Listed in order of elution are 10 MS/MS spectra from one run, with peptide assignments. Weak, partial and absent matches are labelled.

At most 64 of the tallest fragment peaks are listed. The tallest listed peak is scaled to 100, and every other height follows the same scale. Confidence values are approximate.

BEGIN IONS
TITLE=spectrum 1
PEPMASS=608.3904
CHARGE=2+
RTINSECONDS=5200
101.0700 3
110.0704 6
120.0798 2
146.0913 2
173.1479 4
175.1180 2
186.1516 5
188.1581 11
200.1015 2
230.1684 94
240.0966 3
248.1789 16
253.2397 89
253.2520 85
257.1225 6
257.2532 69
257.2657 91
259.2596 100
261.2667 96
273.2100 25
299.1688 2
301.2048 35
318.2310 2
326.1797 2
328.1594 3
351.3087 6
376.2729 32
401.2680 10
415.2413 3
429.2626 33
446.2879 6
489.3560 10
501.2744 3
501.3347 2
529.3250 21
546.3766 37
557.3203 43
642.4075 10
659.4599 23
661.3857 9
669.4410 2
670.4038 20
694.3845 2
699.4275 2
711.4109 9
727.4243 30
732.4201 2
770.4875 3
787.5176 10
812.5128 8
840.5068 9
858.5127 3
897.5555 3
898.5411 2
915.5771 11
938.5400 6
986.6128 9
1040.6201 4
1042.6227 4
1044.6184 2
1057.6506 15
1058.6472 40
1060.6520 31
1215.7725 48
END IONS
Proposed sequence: [TMT6plex]-AQQLGIK[TMT6plex]
Probability correct: 0.99
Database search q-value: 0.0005
Source protein: Long-chain-fatty-acid--CoA ligase (MGAL_10B018154, A0A8B6BMF4)
Position in protein: 221-227
Observed mass: 1214.766 Da
Ions assigned: y1 = 376.2729, y2 = 489.3560, y3 = 546.3766, y4 = 659.4599, y5 = 787.5176, y6 = 915.5771, b1 = 301.2048, b2 = 429.2626, b3 = 557.3203, b4 = 670.4038, b5 = 727.4243, b6 = 840.5068, y5-17 = 770.4875, y6-17 = 898.5411, a1 = 273.2100, a2 = 401.2680, a3 = 529.3250, a4 = 642.4075, a5 = 699.4275, a6 = 812.5128, p = 1215.7725, QLG internal = 299.1688, imm Q = 101.0700, cleaved tag = 230.1684

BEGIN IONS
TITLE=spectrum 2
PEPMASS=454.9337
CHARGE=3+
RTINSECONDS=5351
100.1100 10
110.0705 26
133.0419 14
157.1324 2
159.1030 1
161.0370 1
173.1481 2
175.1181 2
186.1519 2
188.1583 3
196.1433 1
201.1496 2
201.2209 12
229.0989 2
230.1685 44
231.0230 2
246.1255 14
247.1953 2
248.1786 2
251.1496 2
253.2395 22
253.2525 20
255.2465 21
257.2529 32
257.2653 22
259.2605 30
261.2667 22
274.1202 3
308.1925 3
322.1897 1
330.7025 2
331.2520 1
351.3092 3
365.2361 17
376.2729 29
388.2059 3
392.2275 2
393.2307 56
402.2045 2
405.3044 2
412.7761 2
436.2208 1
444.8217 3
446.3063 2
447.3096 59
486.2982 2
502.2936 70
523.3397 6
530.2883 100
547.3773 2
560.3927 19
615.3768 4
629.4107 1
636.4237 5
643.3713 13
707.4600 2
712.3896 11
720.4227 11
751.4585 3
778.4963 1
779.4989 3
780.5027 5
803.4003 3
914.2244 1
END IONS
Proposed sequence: [TMT6plex]-YHLC[Carbamidomethyl]IAK[TMT6plex]
Probability correct: 0.99
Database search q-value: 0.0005
Observed mass: 1361.779 Da
Ions assigned: y1 = 376.2729, y2 = 447.3096, y3 = 560.3927, y4 = 720.4227, b1 = 393.2307, b2 = 530.2883, b3 = 643.3713, b3^2+ = 322.1897, b4 = 803.4003, b4^2+ = 402.2045, a1 = 365.2361, a2 = 502.2936, a3 = 615.3768, LC[Carbamidomethyl]-28 internal = 246.1255, HL internal = 251.1496, LC[Carbamidomethyl] internal = 274.1202, imm H = 110.0705, imm C(cam) = 133.0419, cleaved tag = 230.1685

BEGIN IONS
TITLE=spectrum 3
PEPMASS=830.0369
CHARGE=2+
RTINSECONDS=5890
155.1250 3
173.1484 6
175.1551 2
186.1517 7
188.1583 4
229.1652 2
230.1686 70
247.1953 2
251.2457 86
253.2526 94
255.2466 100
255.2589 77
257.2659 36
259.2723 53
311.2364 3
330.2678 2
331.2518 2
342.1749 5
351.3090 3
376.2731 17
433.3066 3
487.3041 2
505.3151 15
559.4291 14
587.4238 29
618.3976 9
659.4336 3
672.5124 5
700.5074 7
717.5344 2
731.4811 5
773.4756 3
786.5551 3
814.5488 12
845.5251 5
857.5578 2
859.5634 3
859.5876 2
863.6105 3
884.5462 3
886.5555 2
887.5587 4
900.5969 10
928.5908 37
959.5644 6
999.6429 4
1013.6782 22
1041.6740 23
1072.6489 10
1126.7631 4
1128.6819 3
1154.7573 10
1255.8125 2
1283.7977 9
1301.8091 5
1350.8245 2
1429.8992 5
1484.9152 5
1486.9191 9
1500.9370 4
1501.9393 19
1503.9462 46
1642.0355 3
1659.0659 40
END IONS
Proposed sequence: [TMT6plex]-K[TMT6plex]LNNLIEK[TMT6plex]
Probability correct: 0.99
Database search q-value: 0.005
Source protein: Vitellogenin (MGAL_10B083961, A0A8B6F3S5)
Position in protein: 1398-1405
Observed mass: 1658.059 Da
Ions assigned: y1 = 376.2731, y2 = 505.3151, y3 = 618.3976, y4 = 731.4811, y5 = 845.5251, y6 = 959.5644, y7 = 1072.6489, b1 = 587.4238, b2 = 700.5074, b3 = 814.5488, b4 = 928.5908, b5 = 1041.6740, b6 = 1154.7573, b7 = 1283.7977, y2-18 = 487.3041, a1 = 559.4291, a2 = 672.5124, a3 = 786.5551, a4 = 900.5969, a5 = 1013.6782, a6 = 1126.7631, a7 = 1255.8125, p = 1659.0659, LNN internal = 342.1749, cleaved tag = 230.1686

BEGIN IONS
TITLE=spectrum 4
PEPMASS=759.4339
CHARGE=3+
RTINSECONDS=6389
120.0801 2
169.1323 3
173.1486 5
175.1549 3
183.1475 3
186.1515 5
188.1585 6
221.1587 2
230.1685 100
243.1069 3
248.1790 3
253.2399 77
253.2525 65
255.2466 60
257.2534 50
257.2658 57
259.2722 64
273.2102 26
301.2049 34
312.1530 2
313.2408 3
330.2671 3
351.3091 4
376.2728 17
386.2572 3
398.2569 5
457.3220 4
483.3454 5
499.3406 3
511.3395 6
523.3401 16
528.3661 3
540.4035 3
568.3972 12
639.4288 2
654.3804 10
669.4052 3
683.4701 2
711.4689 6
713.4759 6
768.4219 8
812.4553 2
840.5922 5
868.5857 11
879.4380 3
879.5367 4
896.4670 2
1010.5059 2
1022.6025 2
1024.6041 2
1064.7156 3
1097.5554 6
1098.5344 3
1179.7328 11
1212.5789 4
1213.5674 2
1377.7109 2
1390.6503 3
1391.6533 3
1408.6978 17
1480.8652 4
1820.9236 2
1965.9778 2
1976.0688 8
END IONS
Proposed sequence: [TMT6plex]-APIK[TMT6plex]PVDSNQNMFK[TMT6plex]
Probability correct: 0.99
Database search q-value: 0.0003
Source protein: Uncharacterized protein (MGAL_10B064973, A0A8B6EXX4)
Position in protein: 65-78
Observed mass: 2275.280 Da
Ions assigned: y1 = 376.2728, y2 = 523.3401, y3 = 654.3804, y4 = 768.4219, y7 = 1097.5554, y8 = 1212.5789, y10 = 1408.6978, b1 = 301.2049, b2 = 398.2569, b3 = 511.3395, b6 = 1064.7156, b7 = 1179.7328, a1 = 273.2102, a3 = 483.3454, PVD internal = 312.1530, PIK[TMT6plex] internal = 568.3972, K[TMT6plex]PVD internal = 669.4052, imm F = 120.0801, cleaved tag = 230.1685

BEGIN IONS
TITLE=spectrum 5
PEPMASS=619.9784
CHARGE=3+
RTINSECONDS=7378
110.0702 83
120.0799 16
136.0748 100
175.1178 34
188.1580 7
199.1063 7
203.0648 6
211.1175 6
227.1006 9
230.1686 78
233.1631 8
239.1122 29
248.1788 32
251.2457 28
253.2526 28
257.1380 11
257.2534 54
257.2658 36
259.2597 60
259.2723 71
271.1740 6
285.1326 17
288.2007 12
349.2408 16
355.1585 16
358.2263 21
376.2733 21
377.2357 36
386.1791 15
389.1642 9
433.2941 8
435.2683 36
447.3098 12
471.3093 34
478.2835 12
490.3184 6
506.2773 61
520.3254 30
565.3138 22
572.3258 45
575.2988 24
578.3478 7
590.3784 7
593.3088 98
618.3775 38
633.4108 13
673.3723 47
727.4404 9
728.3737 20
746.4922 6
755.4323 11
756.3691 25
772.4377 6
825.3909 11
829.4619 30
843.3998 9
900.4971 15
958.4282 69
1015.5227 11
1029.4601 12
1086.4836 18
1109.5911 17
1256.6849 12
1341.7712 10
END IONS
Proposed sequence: [TMT6plex]-FESYSDAGVTHFLR
Probability correct: 0.99
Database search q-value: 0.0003
Observed mass: 1856.913 Da
Ions assigned: y1 = 175.1178, y2 = 288.2007, y3 = 435.2683, y4 = 572.3258, y5 = 673.3723, y6 = 772.4377, y7 = 829.4619, y8 = 900.4971, y9 = 1015.5227, b1 = 377.2357, b2 = 506.2773, b3 = 593.3088, b4 = 756.3691, b5 = 843.3998, b6 = 958.4282, b7 = 1029.4601, b8 = 1086.4836, y2-17 = 271.1740, b3-18 = 575.2988, b5-18 = 825.3909, a1 = 349.2408, a2 = 478.2835, a3 = 565.3138, a4 = 728.3737, SD internal = 203.0648, TH-28 internal = 211.1175, TH internal = 239.1122, HF-28 internal = 257.1380, HF internal = 285.1326, THF internal = 386.1791, imm H = 110.0702, imm F = 120.0799, imm Y = 136.0748, cleaved tag = 230.1686
Further peaks fit a co-eluting peptide: [TMT6plex]-QLFHPEQLVTGK[TMT6plex], charge 3, m/z 619.03; its peaks: y1 = 376.2733, y2 = 433.2941, b2 = 471.3093, b3 = 618.3775, y4 = 633.4108, y5 = 746.4922, b4 = 755.4323, b7 = 1109.5911

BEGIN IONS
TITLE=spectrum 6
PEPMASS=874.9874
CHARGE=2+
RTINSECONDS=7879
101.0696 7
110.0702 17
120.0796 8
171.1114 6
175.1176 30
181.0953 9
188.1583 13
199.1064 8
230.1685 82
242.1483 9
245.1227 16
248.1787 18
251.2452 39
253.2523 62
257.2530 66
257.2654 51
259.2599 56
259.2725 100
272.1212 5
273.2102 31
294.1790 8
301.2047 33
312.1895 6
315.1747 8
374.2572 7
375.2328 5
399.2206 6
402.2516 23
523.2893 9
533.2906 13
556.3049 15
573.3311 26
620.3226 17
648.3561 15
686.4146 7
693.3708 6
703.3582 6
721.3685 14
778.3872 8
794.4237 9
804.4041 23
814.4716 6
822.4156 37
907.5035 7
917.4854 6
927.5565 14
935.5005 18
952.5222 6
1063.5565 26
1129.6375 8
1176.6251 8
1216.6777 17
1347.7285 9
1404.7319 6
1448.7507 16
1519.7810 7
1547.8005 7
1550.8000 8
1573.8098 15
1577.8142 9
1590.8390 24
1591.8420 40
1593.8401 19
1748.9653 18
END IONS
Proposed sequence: [TMT6plex]-ATMSTTLQLPTISR
Probability correct: 0.99
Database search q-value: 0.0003
Source protein: MAM domain-containing protein (MGAL_10B033028, A0A8B6H448)
Position in protein: 159-172
Observed mass: 1747.960 Da
Ions assigned: y1 = 175.1176, y3 = 375.2328, y5 = 573.3311, y6 = 686.4146, y7 = 814.4716, y8 = 927.5565, y11 = 1216.6777, y12 = 1347.7285, b1 = 301.2047, b2 = 402.2516, b3 = 533.2906, b4 = 620.3226, b5 = 721.3685, b6 = 822.4156, b7 = 935.5005, b8 = 1063.5565, y2-17 = 245.1227, y5-17 = 556.3049, b5-18 = 703.3582, b6-18 = 804.4041, b7-18 = 917.4854, a1 = 273.2102, a2 = 374.2572, a5 = 693.3708, a6 = 794.4237, a7 = 907.5035, p = 1748.9653, LPT-18 internal = 294.1790, LPT internal = 312.1895, PTIS internal = 399.2206, imm Q = 101.0696, cleaved tag = 230.1685

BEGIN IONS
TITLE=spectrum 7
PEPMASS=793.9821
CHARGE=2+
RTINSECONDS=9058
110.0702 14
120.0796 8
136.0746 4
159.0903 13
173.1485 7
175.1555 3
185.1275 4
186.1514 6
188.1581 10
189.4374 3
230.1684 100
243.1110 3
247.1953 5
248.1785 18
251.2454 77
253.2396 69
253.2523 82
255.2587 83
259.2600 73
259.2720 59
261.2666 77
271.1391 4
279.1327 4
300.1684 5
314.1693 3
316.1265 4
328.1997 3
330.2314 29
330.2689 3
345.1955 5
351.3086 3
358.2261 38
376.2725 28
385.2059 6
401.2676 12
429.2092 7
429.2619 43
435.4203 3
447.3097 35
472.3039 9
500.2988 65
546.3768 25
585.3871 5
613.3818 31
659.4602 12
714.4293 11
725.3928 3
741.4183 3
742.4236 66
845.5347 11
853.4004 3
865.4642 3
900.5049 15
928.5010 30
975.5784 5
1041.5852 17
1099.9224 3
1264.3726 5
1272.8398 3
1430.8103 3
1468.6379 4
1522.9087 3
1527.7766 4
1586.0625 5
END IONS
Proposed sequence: [TMT6plex]-QAAIEWLVAK[TMT6plex]
Probability correct: 0.99
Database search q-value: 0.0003
Source protein: Uncharacterized protein (MGAL_10B007566, A0A8B6EG08)
Position in protein: 52-61
Observed mass: 1585.950 Da
Ions assigned: y1 = 376.2725, y2 = 447.3097, y3 = 546.3768, y4 = 659.4602, y5 = 845.5347, b1 = 358.2261, b2 = 429.2619, b3 = 500.2988, b4 = 613.3818, b5 = 742.4236, b6 = 928.5010, b7 = 1041.5852, b5-17 = 725.3928, a1 = 330.2314, a2 = 401.2676, a3 = 472.3039, a4 = 585.3871, a5 = 714.4293, a6 = 900.5049, AIE internal = 314.1693, AAIE internal = 385.2059, IEW internal = 429.2092, imm W = 159.0903, cleaved tag = 230.1684

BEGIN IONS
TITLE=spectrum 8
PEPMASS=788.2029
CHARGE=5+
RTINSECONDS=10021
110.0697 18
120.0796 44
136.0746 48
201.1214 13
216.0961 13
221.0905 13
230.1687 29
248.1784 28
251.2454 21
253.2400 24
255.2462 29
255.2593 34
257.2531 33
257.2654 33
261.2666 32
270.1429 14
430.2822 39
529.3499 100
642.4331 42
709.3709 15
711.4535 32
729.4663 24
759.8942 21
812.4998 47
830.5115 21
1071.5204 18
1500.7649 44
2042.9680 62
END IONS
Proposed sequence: [TMT6plex]-TVVLSTVSSGYGLSSQVFDFSWDAERDQNK[TMT6plex]R
Probability correct: 0.60
Observed mass: 3935.978 Da
Ions assigned: y14 = 2042.9680, y15^2+ = 1071.5204, b2 = 430.2822, b3 = 529.3499, b4 = 642.4331, b5 = 729.4663, b6 = 830.5115, b5-18 = 711.4535, b6-18 = 812.4998, LS internal = 201.1214, SQ internal = 216.0961, GY internal = 221.0905, imm F = 120.0796, imm Y = 136.0746, cleaved tag = 230.1687

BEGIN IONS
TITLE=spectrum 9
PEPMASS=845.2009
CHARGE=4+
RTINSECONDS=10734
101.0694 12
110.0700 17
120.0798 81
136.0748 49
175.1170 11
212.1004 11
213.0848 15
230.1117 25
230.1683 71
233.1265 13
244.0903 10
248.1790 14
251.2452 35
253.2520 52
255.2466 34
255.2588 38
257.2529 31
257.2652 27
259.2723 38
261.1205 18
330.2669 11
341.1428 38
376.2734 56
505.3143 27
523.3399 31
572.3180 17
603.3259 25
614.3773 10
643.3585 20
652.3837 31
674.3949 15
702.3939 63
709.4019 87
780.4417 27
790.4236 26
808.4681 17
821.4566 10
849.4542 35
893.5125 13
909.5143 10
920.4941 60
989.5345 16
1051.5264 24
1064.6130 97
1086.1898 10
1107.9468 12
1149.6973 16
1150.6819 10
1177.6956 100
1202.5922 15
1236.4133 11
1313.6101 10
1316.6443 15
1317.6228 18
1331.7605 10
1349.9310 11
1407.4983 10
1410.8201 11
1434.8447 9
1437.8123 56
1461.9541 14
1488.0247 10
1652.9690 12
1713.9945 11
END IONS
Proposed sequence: [TMT6plex]-K[TMT6plex]GSFWIPYPDQYAASALDTVGFEK[TMT6plex]
Probability correct: 0.90
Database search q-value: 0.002
Observed mass: 3376.774 Da
Ions assigned: y1 = 376.2734, y2 = 505.3143, y3 = 652.3837, y4 = 709.4019, y5 = 808.4681, y6 = 909.5143, b5 = 1064.6130, b6 = 1177.6956, b8 = 1437.8123, AAS-18 internal = 212.1004, AAS internal = 230.1117, PDQ internal = 341.1428, imm Q = 101.0694, imm F = 120.0798, imm Y = 136.0748, cleaved tag = 230.1683
Further peaks fit a co-eluting peptide: [TMT6plex]-ATSNVFAMFDQAQIQEFK[TMT6plex], charge 3, m/z 845.10; its peaks: y2 = 523.3399, b4 = 603.3259, b5 = 702.3939, y4 = 780.4417, b6 = 849.4542, b7 = 920.4941, b8 = 1051.5264

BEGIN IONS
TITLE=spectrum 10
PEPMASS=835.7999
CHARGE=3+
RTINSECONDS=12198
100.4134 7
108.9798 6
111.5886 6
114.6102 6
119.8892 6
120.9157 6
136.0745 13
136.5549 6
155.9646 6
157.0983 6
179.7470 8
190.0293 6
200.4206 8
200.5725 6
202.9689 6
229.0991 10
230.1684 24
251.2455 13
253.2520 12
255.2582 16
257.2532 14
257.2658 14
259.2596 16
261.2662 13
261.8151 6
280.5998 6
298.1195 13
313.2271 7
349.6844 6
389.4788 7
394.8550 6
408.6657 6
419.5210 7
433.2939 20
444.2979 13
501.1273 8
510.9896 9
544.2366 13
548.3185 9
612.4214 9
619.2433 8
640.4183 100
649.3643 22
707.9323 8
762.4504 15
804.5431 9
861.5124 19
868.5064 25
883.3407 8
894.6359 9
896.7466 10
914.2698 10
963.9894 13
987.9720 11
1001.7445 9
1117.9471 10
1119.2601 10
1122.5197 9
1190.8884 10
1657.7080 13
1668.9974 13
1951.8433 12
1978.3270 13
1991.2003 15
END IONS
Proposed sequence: [TMT6plex]-ITPVPMSLDNLAYVITDGK[TMT6plex]
Probability correct: 0.90
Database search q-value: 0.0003
Source protein: Metallo-beta-lactamase domain-containing protein (MGAL_10B030571, A0A8B6DMT6)
Position in protein: 57-75
Observed mass: 2504.378 Da
Ions assigned: y2 = 433.2939, y3 = 548.3185, y4 = 649.3643, y5 = 762.4504, y6 = 861.5124, b2 = 444.2979, b4 = 640.4183, b6 = 868.5064, a4 = 612.4214, PMSLD internal = 544.2366, imm Y = 136.0745, cleaved tag = 230.1684

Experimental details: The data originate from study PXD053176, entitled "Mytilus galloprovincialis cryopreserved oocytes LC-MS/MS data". Sample species: Mytilus galloprovincialis. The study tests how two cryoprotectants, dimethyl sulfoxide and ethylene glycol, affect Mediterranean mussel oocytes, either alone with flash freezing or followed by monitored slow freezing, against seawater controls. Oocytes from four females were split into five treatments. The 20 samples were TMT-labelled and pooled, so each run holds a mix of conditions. Recorded for this sample: material: oocytes; multiplexed conditions: seawater control, DMSO 1.5 M, ethylene glycol 1.5 M, each cryoprotectant with flash freezing or monitored slow freezing; fraction: 7. Digest: trypsin. Spectrometer: LTQ Orbitrap Elite.